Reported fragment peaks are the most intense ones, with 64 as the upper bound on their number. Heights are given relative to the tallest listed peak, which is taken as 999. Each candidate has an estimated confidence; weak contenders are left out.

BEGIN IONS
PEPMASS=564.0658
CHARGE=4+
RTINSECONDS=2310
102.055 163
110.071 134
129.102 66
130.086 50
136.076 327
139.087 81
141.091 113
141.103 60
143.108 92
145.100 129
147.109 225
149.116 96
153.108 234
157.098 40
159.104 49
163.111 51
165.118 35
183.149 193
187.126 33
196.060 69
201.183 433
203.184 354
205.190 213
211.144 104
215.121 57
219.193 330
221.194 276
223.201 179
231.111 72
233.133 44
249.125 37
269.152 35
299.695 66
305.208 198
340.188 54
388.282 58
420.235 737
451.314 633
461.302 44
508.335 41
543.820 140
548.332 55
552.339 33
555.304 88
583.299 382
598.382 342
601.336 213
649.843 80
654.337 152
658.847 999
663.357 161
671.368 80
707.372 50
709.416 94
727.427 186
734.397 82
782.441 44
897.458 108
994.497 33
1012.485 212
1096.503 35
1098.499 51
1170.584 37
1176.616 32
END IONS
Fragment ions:
102.055 immonium E
136.076 immonium Y
183.149 int(PL-CO)
211.144 int(PL)
299.695 y2++
305.208 tag ion
420.235 b1
451.314 y1
543.820 b4++
548.332 int(K(itraq8)D)
555.304 a2
583.299 b2
598.382 y2
601.336 b5++
649.843 b6-H2O++
654.337 b3
658.847 b6++
663.357 int(K(itraq8)DD)
707.372 b7++
709.416 y3-H2O
727.427 y3
734.397 int(AK(itraq8)DD)
Leading candidate: (itraq8)-DYAK(itraq8)DDPLEFK(itraq8) - very high
Formula: C82[13C]21H161N22[15N]3O30; Monoisotopic mass: 2252.2457 Da; Precursor error: -5.1 ppm; Share of listed intensity explained: 55%; Cleavages seen: 10 of 10; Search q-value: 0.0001; Observed mass: 2252.234 Da

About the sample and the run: The biological material was derived from Capra hircus. Experimental condition: strain: Anhui white goat; material: ovary; itraq mix: prepubertal and pubertal ovaries. Protease for the digest: trypsin. Instrument used: Q Exactive HF.